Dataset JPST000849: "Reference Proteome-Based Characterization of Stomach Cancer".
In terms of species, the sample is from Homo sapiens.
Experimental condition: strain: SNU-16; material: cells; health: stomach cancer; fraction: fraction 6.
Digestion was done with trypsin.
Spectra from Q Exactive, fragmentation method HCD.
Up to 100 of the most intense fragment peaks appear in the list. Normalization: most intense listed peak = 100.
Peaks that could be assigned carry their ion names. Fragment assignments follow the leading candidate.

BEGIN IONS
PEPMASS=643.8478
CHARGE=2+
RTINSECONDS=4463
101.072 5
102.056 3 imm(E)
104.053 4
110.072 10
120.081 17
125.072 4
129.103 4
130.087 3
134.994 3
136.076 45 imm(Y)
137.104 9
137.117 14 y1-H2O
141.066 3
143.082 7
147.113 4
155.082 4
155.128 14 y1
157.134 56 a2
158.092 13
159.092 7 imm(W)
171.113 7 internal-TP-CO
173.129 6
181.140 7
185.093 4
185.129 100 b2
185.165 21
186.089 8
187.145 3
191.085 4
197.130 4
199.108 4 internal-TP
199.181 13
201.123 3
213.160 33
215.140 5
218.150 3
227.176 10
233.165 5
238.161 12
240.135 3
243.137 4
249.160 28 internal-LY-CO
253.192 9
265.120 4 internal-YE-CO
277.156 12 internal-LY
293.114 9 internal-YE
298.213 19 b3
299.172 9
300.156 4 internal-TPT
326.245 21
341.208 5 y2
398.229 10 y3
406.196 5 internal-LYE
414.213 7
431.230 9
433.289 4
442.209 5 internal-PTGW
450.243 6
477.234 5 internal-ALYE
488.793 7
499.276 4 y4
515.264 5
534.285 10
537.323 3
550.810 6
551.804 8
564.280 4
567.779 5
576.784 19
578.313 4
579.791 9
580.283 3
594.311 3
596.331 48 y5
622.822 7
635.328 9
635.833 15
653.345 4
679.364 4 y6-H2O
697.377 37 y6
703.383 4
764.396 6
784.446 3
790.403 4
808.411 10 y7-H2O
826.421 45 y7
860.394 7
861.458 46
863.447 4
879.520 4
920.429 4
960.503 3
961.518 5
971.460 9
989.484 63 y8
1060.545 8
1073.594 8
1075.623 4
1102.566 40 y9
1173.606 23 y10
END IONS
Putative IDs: {"IALYETPTGWK(+8)": 0.99}
Mods: a heavy SILAC label on K11; Elemental formula: C55[13C]6H91N11[15N]2O17; Share of listed intensity explained: 54%; Protein match: Phosphoglucomutase-1 (PGM1, P36871); Taxon: Homo sapiens; Order not shown by the fragments: none